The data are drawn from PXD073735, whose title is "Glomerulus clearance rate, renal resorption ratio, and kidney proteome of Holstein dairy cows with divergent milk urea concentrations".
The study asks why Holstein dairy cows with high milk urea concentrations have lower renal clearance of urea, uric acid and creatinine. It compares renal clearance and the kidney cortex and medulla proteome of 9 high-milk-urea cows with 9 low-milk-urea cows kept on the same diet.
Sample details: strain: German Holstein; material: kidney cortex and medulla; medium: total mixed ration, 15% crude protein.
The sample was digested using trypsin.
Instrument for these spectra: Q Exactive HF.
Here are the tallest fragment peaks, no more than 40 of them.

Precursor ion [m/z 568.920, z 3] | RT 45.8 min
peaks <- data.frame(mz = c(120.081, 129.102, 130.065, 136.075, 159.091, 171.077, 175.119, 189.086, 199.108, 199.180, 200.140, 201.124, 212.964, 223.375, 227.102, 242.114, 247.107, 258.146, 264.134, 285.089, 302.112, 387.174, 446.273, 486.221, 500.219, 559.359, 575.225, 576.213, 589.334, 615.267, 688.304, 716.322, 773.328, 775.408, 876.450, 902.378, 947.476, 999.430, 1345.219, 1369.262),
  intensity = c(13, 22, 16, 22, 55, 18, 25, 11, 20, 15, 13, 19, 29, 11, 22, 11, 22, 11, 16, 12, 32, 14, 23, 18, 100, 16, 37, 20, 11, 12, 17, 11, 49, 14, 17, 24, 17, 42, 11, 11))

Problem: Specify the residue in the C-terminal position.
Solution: R = arginine.

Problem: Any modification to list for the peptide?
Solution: Yes. Reportable: propionamide on C11.

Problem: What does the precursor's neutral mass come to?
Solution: That works out to 1703.738 Da: (m/z − 1.00728) × 3.

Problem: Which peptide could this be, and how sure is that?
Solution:
1. QYWDIPEGTEC[+71.0371]HR (confident, 99%)

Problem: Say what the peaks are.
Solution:
500.219 y8^2
159.091 immonium W
773.328 y6
999.430 y8
575.225 b4-18
302.112 int(WD)
175.119 y1
902.378 y7
136.075 immonium Y
227.102 int(PE)
199.108 int(PE-28)
576.213 b4-17
486.221 y3
688.304 b5-18
264.134 a2
387.174 y6^2
615.267 y4
716.322 y5

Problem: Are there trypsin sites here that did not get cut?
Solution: No site was missed.

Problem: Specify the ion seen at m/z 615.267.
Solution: The ion y4 accounts for m/z 615.267: the last 4 residues (ECHR), charge 1+.

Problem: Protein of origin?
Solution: NADH dehydrogenase [ubiquinone] 1 alpha subcomplex subunit 11 (NDUFA11, Q8HXG6), residues 8 to 20.